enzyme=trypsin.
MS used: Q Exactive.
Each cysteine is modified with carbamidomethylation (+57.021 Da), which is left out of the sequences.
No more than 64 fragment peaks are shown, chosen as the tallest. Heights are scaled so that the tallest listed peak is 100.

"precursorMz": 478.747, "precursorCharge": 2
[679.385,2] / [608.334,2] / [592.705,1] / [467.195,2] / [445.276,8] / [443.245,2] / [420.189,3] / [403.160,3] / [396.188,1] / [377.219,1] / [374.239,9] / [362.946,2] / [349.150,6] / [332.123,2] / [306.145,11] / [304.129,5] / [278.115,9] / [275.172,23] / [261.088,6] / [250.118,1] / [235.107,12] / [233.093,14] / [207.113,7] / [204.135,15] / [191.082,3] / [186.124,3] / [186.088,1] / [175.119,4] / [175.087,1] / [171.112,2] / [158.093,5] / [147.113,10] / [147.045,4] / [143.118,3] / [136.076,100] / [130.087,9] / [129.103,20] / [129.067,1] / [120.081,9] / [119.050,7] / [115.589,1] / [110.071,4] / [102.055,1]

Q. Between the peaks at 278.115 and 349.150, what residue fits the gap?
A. A gap of 71.035 fits alanine (A), residue mass 71.037.

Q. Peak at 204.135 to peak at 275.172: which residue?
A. For a gap of 71.037, the match is alanine (A), with residue mass 71.037.

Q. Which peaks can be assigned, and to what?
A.
147.113  y1 +K
204.135  y2 +G
275.172  y3 +A
374.239  y4 +V
445.276  y5 +A
608.334  y6 +Y
679.385  y7 +A
278.115  b2 +YN
349.150  b3 +A
129.103  y1-H2O
130.087  y1-NH3
186.124  y2-H2O
261.088  b2-NH3
332.123  b3-NH3
250.118  a2
129.067  internal-AG
143.118  internal-AV-CO
158.093  internal-NA-CO
171.112  internal-AV
186.088  internal-NA
207.113  internal-AY-CO
235.107  internal-AY
306.145  internal-AYA
420.189  internal-NAYA
136.076  imm Y

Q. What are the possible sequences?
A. YNAYAVAGK, probability 99%

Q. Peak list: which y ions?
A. y1, y2, y3, y4, y5, y6 and y7.

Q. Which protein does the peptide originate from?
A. diguanylate cyclase (FUT82_03090, A0AAE6M832, Treponema phagedenis), residues 93 to 101; it is shared, with other genes numbering 1.